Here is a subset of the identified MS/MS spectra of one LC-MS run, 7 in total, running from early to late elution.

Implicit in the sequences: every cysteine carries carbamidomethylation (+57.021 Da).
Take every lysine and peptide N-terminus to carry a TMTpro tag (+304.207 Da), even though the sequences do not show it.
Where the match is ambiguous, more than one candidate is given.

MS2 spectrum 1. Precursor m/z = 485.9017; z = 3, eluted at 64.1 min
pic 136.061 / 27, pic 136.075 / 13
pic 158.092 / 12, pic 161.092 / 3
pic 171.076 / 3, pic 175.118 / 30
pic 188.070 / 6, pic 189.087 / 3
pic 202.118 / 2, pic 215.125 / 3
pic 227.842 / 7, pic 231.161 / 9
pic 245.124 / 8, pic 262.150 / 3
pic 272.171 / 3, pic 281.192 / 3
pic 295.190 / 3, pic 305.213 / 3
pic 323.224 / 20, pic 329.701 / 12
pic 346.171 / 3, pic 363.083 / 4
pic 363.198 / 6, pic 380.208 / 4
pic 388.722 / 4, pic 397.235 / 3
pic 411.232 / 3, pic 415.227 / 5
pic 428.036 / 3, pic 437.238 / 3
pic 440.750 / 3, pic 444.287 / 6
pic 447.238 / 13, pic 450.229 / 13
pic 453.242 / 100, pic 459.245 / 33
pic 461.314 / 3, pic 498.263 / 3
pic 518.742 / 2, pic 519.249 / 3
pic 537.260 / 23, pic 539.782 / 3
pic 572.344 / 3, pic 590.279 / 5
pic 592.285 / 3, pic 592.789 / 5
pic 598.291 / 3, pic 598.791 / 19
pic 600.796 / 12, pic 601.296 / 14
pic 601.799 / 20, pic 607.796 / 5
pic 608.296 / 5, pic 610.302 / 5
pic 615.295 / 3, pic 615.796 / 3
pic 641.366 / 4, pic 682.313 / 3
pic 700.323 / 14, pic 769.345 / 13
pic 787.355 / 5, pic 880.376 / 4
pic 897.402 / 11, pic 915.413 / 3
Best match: RQS[Phospho]YSSTSR
How sure: firm, 99%
Also possible: none close
Modifications: phosphorylation on S3
Theoretical neutral mass: 1454.6840 Da
Peaks accounted for: 175.118 (y1), 262.150 (y2), 363.198 (y3), 450.229 (y4), 537.260 (y5), 700.323 (y6), 461.314 (b1), 231.161 (b1(2+)), 295.190 (b2(2+)), 158.092 (y1-NH3), 245.124 (y2-NH3), 346.171 (y3-NH3), 519.249 (y5-H2O), 682.313 (y6-H2O), 769.345 (y7-H3PO4), 897.402 (y8-H3PO4), 572.344 (b2-NH3), 329.701 (b3-H3PO4(2+)), 411.232 (b4-H3PO4(2+)), 498.263 (b6-H3PO4(2+)), 453.242 (prec-H3PO4(3+)), 161.092 (internal ST-CO), 171.076 (internal ST-H2O), 189.087 (internal ST), 136.075 (Y immonium), 305.213 (cleaved tag)

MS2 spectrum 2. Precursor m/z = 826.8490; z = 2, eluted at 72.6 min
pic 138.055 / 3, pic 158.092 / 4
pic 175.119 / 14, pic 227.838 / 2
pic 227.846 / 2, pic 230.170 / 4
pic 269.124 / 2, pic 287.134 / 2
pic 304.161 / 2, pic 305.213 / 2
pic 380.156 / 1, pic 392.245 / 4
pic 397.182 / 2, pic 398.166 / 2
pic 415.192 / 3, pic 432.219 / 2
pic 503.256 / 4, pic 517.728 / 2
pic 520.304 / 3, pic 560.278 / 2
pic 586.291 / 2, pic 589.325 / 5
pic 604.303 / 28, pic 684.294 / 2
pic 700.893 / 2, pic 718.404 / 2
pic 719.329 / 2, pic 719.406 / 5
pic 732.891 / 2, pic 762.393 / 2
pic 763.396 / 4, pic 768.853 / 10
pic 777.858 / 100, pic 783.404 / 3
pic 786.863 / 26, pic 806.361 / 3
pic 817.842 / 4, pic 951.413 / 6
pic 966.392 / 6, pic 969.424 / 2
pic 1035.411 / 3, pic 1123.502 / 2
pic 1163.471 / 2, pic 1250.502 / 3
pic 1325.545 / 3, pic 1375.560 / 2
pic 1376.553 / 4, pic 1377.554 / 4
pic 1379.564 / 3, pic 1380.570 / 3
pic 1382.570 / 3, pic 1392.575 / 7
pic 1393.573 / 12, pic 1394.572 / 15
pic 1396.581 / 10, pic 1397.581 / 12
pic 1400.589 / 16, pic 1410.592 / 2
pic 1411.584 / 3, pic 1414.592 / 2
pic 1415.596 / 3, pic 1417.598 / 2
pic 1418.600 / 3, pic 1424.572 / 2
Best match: SQS[Phospho]CSDTAQER
How sure: firm, 99%
Also possible: none close
Modifications: phosphorylation on S3
Theoretical neutral mass: 1651.6834 Da
Peaks accounted for: 175.119 (y1), 304.161 (y2), 432.219 (y3), 503.256 (y4), 604.303 (y5), 719.329 (y6), 806.361 (y7), 966.392 (y8), 392.245 (b1), 520.304 (b2), 158.092 (y1-NH3), 287.134 (y2-NH3), 415.192 (y3-NH3), 586.291 (y5-H2O), 1035.411 (y9-H3PO4), 1163.471 (y10-H3PO4), 589.325 (b3-H3PO4), 951.413 (b6-H3PO4), 1123.502 (b8-H3PO4), 777.858 (prec-H3PO4(2+)), 817.842 (prec-H2O(2+)), 305.213 (cleaved tag)

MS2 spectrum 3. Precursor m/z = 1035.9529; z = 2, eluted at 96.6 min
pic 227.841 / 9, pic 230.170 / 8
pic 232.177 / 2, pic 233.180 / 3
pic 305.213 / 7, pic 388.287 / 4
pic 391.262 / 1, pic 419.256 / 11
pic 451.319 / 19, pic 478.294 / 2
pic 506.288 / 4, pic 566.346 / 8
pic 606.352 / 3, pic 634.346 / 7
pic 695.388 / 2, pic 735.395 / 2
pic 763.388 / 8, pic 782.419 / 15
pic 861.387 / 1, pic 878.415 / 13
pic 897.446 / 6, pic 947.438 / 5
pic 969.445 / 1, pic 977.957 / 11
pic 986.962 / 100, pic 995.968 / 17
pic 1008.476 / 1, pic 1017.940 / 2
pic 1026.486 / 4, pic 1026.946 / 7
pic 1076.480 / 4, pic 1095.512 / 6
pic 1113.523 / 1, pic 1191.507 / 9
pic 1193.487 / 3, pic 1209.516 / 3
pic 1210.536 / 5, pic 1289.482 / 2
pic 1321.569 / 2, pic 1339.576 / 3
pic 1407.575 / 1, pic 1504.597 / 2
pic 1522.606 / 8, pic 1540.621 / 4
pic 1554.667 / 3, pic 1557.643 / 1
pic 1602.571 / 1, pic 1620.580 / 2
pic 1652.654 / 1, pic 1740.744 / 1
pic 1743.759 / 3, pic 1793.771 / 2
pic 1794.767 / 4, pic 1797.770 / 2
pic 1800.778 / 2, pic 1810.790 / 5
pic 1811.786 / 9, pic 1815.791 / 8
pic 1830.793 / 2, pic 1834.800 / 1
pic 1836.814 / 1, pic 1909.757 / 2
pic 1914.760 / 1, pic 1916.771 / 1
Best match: NSQEDS[Phospho]EDSEDK
How sure: firm, 99%
Also possible: none close
Modifications: phosphorylation on S6
Theoretical neutral mass: 2069.8923 Da
Peaks accounted for: 451.319 (y1), 566.346 (y2), 695.388 (y3), 782.419 (y4), 897.446 (y5), 1026.486 (y6), 1193.487 (y7), 1652.654 (y11), 419.256 (b1), 506.288 (b2), 634.346 (b3), 763.388 (b4), 878.415 (b5), 1289.482 (b8), 1620.580 (b11), 1008.476 (y6-H2O), 1095.512 (y7-H3PO4), 1210.536 (y8-H3PO4), 1339.576 (y9-H3PO4), 1554.667 (y11-H3PO4), 861.387 (b5-NH3), 947.438 (b6-H3PO4), 1076.480 (b7-H3PO4), 1191.507 (b8-H3PO4), 1407.575 (b10-H3PO4), 1522.606 (b11-H3PO4), 1602.571 (b11-H2O), 391.262 (a1), 478.294 (a2), 606.352 (a3), 735.395 (a4), 986.962 (prec-H3PO4(2+)), 1026.946 (prec-H2O(2+)), 305.213 (cleaved tag)

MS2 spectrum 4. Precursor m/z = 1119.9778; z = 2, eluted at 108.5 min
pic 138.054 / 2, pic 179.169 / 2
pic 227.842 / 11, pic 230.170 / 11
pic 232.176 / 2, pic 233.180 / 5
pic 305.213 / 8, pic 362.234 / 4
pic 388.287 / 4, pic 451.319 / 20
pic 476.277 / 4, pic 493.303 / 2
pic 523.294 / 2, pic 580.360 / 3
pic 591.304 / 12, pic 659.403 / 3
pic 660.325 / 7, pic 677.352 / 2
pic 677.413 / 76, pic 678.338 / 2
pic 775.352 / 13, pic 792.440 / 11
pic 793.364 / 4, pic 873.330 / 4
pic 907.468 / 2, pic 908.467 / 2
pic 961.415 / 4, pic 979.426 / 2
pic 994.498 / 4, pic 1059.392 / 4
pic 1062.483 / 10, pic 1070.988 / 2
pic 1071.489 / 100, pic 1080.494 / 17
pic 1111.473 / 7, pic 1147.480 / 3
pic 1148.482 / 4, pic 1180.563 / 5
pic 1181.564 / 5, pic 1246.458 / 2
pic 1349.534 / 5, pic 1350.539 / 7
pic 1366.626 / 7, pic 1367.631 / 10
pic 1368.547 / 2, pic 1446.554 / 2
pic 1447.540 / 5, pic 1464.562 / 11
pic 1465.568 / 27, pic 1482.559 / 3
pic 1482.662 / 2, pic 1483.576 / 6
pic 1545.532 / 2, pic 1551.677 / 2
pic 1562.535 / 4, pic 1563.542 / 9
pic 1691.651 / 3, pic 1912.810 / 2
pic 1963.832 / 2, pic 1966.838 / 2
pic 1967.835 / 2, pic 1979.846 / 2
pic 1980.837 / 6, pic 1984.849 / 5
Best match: GNDS[Phospho]DGEGESDDPEK
How sure: firm, 99%
Also possible: none close
Modifications: phosphorylation on S4
Theoretical neutral mass: 2237.9458 Da
Peaks accounted for: 451.319 (y1), 580.360 (y2), 677.413 (y3), 792.440 (y4), 907.468 (y5), 994.498 (y6), 1180.563 (y8), 1366.626 (y10), 362.234 (b1), 476.277 (b2), 591.304 (b3), 873.330 (b5), 1059.392 (b7), 1562.535 (b12), 659.403 (y3-H2O), 660.325 (b4-H3PO4), 775.352 (b5-H3PO4), 961.415 (b7-H3PO4), 1147.480 (b9-H3PO4), 1349.534 (b11-H3PO4), 1464.562 (b12-H3PO4), 1070.988 (prec-H3PO4(2+)), 1111.473 (prec-NH3(2+)), 305.213 (cleaved tag), 908.467 (y5 13C), 1181.564 (y8 13C), 1350.539 (b11-H3PO4 13C), 1367.631 (y10 13C)

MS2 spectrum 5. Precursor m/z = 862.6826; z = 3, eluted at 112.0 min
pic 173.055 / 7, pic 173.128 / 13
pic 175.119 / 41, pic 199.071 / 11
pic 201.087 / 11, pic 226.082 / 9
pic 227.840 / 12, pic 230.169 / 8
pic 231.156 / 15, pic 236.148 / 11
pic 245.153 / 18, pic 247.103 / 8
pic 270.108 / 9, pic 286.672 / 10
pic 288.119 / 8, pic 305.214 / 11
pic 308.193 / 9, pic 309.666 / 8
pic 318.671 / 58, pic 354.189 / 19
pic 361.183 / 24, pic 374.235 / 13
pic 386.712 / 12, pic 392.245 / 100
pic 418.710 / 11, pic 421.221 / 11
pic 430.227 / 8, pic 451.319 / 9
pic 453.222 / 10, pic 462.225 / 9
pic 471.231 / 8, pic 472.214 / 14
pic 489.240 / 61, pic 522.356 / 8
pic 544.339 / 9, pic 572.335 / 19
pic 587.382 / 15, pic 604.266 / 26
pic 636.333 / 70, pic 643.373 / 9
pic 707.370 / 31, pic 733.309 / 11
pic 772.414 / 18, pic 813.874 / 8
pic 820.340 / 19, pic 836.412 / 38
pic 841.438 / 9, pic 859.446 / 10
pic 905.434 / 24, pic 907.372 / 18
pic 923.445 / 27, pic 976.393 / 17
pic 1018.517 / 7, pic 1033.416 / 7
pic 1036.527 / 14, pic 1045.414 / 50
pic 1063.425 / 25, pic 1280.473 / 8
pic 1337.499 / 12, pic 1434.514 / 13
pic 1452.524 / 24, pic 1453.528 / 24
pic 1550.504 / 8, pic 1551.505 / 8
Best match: SPM[Oxidation]AESLDGGCSS[Phospho]SSEDQGER
How sure: good, 85%
Also possible: SPM[Oxidation]AESLDGGCS[Phospho]SSSEDQGER (speculative, 5%)
Modifications: oxidation on M3 and phosphorylation on S13
Theoretical neutral mass: 2585.0219 Da
Peaks accounted for for the first candidate: 175.119 (y1), 361.183 (y3), 489.240 (y4), 604.266 (y5), 733.309 (y6), 820.340 (y7), 907.372 (y8), 1550.504 (y14), 392.245 (b1), 636.333 (b3), 707.370 (b4), 836.412 (b5), 923.445 (b6), 1036.527 (b7), 471.231 (y4-H2O), 472.214 (y4-NH3), 976.393 (y9-H3PO4), 1063.425 (y10-H3PO4), 1280.473 (y12-H3PO4), 1337.499 (y13-H3PO4), 1452.524 (y14-H3PO4), 572.335 (b3-CH4SO), 643.373 (b4-CH4SO), 772.414 (b5-CH4SO), 859.446 (b6-CH4SO), 905.434 (b6-H2O), 1018.517 (b7-H2O), 173.055 (internal DG), 201.087 (internal AE), 270.108 (internal AES-H2O), 288.119 (internal AES), 305.214 (cleaved tag), 1453.528 (y14-H3PO4 13C), 1551.505 (y14 13C)

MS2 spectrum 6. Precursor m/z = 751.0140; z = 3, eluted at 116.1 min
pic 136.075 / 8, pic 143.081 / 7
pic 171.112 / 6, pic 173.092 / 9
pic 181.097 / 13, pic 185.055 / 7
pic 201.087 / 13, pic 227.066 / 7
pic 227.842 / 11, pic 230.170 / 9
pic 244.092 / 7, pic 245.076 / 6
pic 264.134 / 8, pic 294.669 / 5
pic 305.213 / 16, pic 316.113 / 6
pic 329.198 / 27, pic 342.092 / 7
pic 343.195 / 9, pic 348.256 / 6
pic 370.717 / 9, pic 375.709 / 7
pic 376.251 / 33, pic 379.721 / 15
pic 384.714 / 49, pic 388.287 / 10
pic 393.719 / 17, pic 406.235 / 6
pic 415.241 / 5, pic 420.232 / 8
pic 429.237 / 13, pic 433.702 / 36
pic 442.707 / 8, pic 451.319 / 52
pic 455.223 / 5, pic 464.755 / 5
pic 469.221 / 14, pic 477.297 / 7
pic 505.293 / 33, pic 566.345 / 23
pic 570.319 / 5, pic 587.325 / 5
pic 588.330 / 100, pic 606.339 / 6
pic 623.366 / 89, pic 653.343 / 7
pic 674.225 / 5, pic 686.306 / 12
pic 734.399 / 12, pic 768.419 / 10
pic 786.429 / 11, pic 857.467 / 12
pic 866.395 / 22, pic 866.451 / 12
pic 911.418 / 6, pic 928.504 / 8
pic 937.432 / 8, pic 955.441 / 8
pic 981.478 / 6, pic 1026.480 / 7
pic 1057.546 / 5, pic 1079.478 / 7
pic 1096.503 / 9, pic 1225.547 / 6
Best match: AET[Phospho]PTAAEDDNEGDK
How sure: firm, 99%
Also possible: none close
Modifications: phosphorylation on T3
Theoretical neutral mass: 2250.0186 Da
Peaks accounted for: 451.319 (y1), 566.345 (y2), 623.366 (y3), 866.451 (y5), 981.478 (y6), 1096.503 (y7), 1225.547 (y8), 376.251 (b1), 505.293 (b2), 686.306 (b3), 955.441 (b6), 1026.480 (b7), 606.339 (y3-NH3), 734.399 (y4-H2O), 1079.478 (y7-NH3), 588.330 (b3-H3PO4), 786.429 (b5-H3PO4), 866.395 (b5-H2O), 857.467 (b6-H3PO4), 937.432 (b6-H2O), 928.504 (b7-H3PO4), 1057.546 (b8-H3PO4), 348.256 (a1), 477.297 (a2), 143.081 (internal AA), 173.092 (internal TA), 201.087 (internal AE), 227.066 (internal ED-H2O), 244.092 (internal NE), 245.076 (internal ED), 316.113 (internal AED), 305.213 (cleaved tag)

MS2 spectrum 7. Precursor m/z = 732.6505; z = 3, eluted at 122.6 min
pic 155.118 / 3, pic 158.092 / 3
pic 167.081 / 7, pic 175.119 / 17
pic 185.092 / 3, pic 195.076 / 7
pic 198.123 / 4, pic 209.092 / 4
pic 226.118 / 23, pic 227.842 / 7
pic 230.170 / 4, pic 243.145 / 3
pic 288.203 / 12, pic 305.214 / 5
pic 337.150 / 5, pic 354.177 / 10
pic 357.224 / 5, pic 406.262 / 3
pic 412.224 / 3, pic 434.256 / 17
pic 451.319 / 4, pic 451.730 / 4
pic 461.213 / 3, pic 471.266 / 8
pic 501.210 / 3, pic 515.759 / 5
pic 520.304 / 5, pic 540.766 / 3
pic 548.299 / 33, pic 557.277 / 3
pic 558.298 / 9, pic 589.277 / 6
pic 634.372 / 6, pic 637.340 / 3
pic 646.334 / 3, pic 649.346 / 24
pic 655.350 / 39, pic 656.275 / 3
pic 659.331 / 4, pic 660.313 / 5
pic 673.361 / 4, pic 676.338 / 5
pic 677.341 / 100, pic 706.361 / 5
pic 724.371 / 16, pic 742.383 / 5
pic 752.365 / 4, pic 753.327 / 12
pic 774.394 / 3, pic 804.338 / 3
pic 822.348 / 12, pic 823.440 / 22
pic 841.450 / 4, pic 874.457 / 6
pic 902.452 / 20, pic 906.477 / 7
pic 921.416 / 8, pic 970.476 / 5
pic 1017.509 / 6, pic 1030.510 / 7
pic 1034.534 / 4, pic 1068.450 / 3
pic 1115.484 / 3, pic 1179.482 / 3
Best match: ENEPQQM[Oxidation]VS[Phospho]PSNS[Phospho]LR
How sure: firm, 98%
Also possible: none close
Modifications: oxidation on M7, phosphorylation on S9 and phosphorylation on S13
Theoretical neutral mass: 2194.9292 Da
Peaks accounted for: 175.119 (y1), 288.203 (y2), 656.275 (y5), 753.327 (y6), 434.256 (b1), 548.299 (b2), 677.341 (b3), 774.394 (b4), 902.452 (b5), 1030.510 (b6), 158.092 (y1-NH3), 357.224 (y3-H3PO4), 471.266 (y4-H3PO4), 558.298 (y5-H3PO4), 655.350 (y6-H3PO4), 822.348 (y7-H3PO4), 921.416 (y8-H3PO4), 461.213 (y8-H3PO4(2+)), 1068.450 (y9-H3PO4), 659.331 (b3-H2O), 660.313 (b3-NH3), 406.262 (a1), 520.304 (a2), 649.346 (a3), 874.457 (a5), 167.081 (internal PS-H2O), 185.092 (internal PS), 198.123 (internal PQ-CO), 226.118 (internal PQ), 354.177 (internal PQQ), 501.210 (internal PQQM[Oxidation]), 305.214 (cleaved tag)

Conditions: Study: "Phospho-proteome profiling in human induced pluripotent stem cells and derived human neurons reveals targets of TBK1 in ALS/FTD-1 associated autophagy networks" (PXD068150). In terms of species, the sample is from Homo sapiens. Cell pellets lysed in guanidine HCl, reduced, alkylated, LysC/trypsin digested, TMTpro 18-plex labelled and pooled; TiO2 phosphopeptide enrichment with flow-through kept; high-pH reversed-phase fractionation; Orbitrap LC-MS/MS with HCD MS2. Experimental condition: method: TMTpro 18-plex, Orbitrap HCD MS2. The digest was prepared with trypsin. Tandem mass spectra were obtained by HCD.